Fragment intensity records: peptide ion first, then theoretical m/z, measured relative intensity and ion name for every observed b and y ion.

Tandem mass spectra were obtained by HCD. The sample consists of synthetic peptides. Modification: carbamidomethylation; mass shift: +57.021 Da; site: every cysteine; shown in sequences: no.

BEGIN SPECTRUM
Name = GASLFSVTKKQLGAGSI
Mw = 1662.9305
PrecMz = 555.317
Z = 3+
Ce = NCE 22
           m/z    intensidade     atribuição
============================================
        129.07          0.170           b(2)
        132.10          0.120           y(1)
        216.10          0.100           b(3)
        219.13          0.060           y(2)
        329.18          0.050           b(4)
        404.21          0.020           y(5)
        476.25          0.030           b(5)
        501.80          0.020       y(10) 2+
        551.33          0.030       y(11) 2+
        594.85          0.190       y(12) 2+
        630.87          0.020       b(12) 2+
        659.38          0.070       b(13) 2+
        668.39          0.760       y(13) 2+
        694.90          0.020       b(14) 2+
        723.41          0.040       b(15) 2+
        724.93          0.230       y(14) 2+
        766.93          0.170       b(16) 2+
        768.44          1.000       y(15) 2+
        773.45          0.010           y(8)
END SPECTRUM

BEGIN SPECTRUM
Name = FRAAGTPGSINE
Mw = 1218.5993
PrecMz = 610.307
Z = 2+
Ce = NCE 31
           m/z    intensidade     atribuição
============================================
        148.06          0.130           y(1)
        262.10          0.770           y(2)
        304.18          0.040           b(2)
        351.19          0.020        b(7) 2+
        375.19          0.060           y(3)
        379.70          0.040        b(8) 2+
        423.22          0.150        b(9) 2+
        446.25          0.080           b(4)
        479.76          0.040       b(10) 2+
        503.27          0.060           b(5)
        536.78          0.040       b(11) 2+
        604.32          1.000           b(6)
        616.29          0.510           y(6)
        717.34          0.020           y(7)
        758.39          0.200           b(8)
        845.43          0.640           b(9)
        958.51          0.670          b(10)
       1072.54          0.080          y(11)
END SPECTRUM

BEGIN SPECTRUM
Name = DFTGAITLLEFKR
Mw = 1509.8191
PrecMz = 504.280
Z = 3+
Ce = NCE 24
           m/z    intensidade     atribuição
============================================
        175.12          0.260           y(1)
        263.10          0.200           b(2)
        346.71          0.020        y(5) 2+
        364.15          0.040           b(3)
        403.25          0.030        y(6) 2+
        450.28          0.040           y(3)
        453.77          0.080        y(7) 2+
        510.32          0.100        y(8) 2+
        545.83          0.110        y(9) 2+
        574.35          0.450       y(10) 2+
        579.32          0.100           y(4)
        624.87          1.000       y(11) 2+
        692.41          0.110           y(5)
        805.49          0.070           y(6)
        906.54          0.140           y(7)
END SPECTRUM

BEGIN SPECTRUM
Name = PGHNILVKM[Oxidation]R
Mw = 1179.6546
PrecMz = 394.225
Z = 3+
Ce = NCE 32
           m/z    intensidade     atribuição
============================================
        155.08          0.172           b(2)
        175.12          0.586           y(1)
        203.60          0.259        b(4) 2+
        225.63          0.052        y(3) 2+
        260.14          0.345        b(5) 2+
        275.16          0.069        y(4) 2+
        292.14          0.362           b(3)
        316.68          0.069        b(6) 2+
        322.15          0.103           y(2)
        331.70          0.034        y(5) 2+
        406.18          1.000           b(4)
        445.27          0.034        y(7) 2+
        450.25          0.431           y(3)
        513.80          0.103        y(8) 2+
        519.27          0.983           b(5)
        542.31          0.172        y(9) 2+
        549.32          0.535           y(4)
        632.35          0.207           b(6)
        662.40          0.293           y(5)
        731.42          0.017           b(7)
        775.49          0.086           y(6)
        889.53          0.155           y(7)
END SPECTRUM

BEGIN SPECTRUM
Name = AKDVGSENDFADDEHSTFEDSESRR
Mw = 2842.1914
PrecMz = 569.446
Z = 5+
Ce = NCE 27
           m/z    intensidade     atribuição
============================================
        175.12          0.010           y(1)
        200.14          0.030           b(2)
        209.63          0.020        y(3) 2+
        315.17          0.020           b(3)
        317.67          0.100        y(5) 2+
        344.17          0.010        b(7) 2+
        375.18          0.020        y(6) 2+
        401.19          0.010        b(8) 2+
        414.23          0.070           b(4)
        450.87          0.030       y(11) 3+
        458.70          0.040        b(9) 2+
        471.26          0.040           b(5)
        493.89          0.040       y(12) 3+
        513.24          0.020        y(8) 2+
        532.24          0.100       b(10) 2+
        558.29          0.060           b(6)
        563.76          0.030        y(9) 2+
        570.57          0.400       y(14) 3+
        594.25          1.000       y(15) 3+
        607.28          0.110       y(10) 2+
        643.27          0.380       y(16) 3+
        675.81          0.090       y(11) 2+
        681.62          0.160       y(17) 3+
        687.33          0.060           b(7)
        719.63          0.070       y(18) 3+
        740.33          0.040       y(12) 2+
        797.84          0.060       y(13) 2+
        801.37          0.030           b(8)
        855.35          0.110       y(14) 2+
        890.87          0.110       y(15) 2+
        916.40          0.060           b(9)
        964.41          0.030       y(16) 2+
END SPECTRUM

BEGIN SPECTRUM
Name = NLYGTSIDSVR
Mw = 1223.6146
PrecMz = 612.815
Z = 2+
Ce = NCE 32
           m/z    intensidade     atribuição
============================================
        175.12          0.080           y(1)
        228.13          0.430           b(2)
        274.19          0.020           y(2)
        361.22          0.240           y(3)
        391.20          0.220           b(3)
        476.25          0.110           y(4)
        589.33          0.090           y(5)
        676.36          0.200           y(6)
        777.41          0.160           y(7)
        834.43          0.870           y(8)
        997.49          1.000           y(9)
END SPECTRUM

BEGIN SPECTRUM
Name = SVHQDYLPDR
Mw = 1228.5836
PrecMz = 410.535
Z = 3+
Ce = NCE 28
           m/z    intensidade     atribuição
============================================
        175.12          0.250           y(1)
        194.10          0.160        y(3) 2+
        284.13          0.030        b(5) 2+
        290.15          0.050           y(2)
        324.17          0.060           b(3)
        365.66          0.020        b(6) 2+
        387.20          1.000           y(3)
        452.23          0.030           b(4)
        500.28          0.070           y(4)
        522.25          0.010        y(8) 2+
        567.25          0.230           b(5)
        730.32          0.330           b(6)
END SPECTRUM

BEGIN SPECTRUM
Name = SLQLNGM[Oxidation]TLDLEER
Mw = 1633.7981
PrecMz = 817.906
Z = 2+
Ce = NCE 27
           m/z    intensidade     atribuição
============================================
        175.12          0.203           y(1)
        201.12          0.348           b(2)
        304.16          0.246           y(2)
        329.18          0.841           b(3)
        433.20          0.246           y(3)
        442.27          0.232           b(4)
        546.29          0.261           y(4)
        556.31          0.072           b(5)
        597.28          0.043       y(10) 2+
        613.33          0.072           b(6)
        653.82          0.058       y(11) 2+
        661.32          0.420           y(5)
        717.85          0.275       y(12) 2+
        774.40          0.275           y(6)
        875.45          0.493           y(7)
       1022.48          0.188           y(8)
       1079.50          0.725           y(9)
       1193.55          1.000          y(10)
       1306.63          0.580          y(11)
       1434.69          0.043          y(12)
END SPECTRUM

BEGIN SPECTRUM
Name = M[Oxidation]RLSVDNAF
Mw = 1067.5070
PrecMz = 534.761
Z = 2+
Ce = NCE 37
           m/z    intensidade     atribuição
============================================
        166.09          0.840           y(1)
        237.12          0.180           y(2)
        252.63          0.020        b(4) 2+
        304.14          0.100           b(2)
        351.17          0.020           y(3)
        359.68          0.110        b(6) 2+
        416.70          0.030        b(7) 2+
        417.23          0.100           b(3)
        452.22          0.090        b(8) 2+
        504.26          0.380           b(4)
        603.33          0.440           b(5)
        718.36          1.000           b(6)
        832.40          0.660           b(7)
        903.44          0.140           b(8)
END SPECTRUM

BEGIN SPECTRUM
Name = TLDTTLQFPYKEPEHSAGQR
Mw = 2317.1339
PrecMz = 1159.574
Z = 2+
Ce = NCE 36
           m/z    intensidade     atribuição
============================================
        175.12          0.120           y(1)
        215.14          0.220           b(2)
        330.17          0.230           b(3)
        360.20          0.060           y(3)
        431.21          0.140           b(4)
        518.27          0.190           y(5)
        532.26          0.100           b(5)
        569.78          0.040       y(10) 2+
        645.35          0.070           b(6)
        655.33          0.280           y(6)
        699.84          0.050       y(12) 2+
        773.38          0.090       y(13) 2+
        881.42          1.000           y(8)
       1010.47          0.230           y(9)
       1138.56          0.150          y(10)
       1301.62          0.110          y(11)
       1398.68          0.950          y(12)
       1545.74          0.280          y(13)
       1673.80          0.050          y(14)
       1786.89          0.040          y(15)
END SPECTRUM